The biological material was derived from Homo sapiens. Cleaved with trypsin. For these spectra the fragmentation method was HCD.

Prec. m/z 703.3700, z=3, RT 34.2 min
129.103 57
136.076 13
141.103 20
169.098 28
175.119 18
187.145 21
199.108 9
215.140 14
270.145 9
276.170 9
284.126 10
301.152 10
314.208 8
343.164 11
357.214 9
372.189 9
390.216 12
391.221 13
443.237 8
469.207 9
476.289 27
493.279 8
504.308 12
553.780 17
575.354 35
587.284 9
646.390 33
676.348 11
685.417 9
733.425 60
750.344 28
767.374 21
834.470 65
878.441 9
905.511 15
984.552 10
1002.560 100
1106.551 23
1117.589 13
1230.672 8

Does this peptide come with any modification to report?
No, there is none to report.

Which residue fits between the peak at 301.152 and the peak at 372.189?
The step is 71.037; alanine (A) has residue mass 71.037 and matches it.

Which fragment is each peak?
[(175.119, "y1 +R"), (276.170, "y2 +T"), (476.289, "y4 +TV"), (575.354, "y5 +V"), (646.390, "y6 +A"), (733.425, "y7 +S"), (834.470, "y8 +T"), (905.511, "y9 +A"), (1002.560, "y10 +P"), (1117.589, "y11 +D"), (1230.672, "y12 +L"), (301.152, "b3 +KGD"), (372.189, "b4 +A"), (587.284, "b6 +NT"), (750.344, "b7 +Y"), (878.441, "b8 +K"), (1106.551, "b10 +LD"), (553.780, "b10^2"), (984.552, "y10-H2O"), (169.098, "b2-NH3"), (284.126, "b3-NH3"), (469.207, "b5-NH3"), (270.145, "internal PAT"), (357.214, "internal KLD"), (136.076, "immonium Y")]

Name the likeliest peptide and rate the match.
KGDANTYKLDPATSAVTVTR
P(correct): 99%
Close rivals: -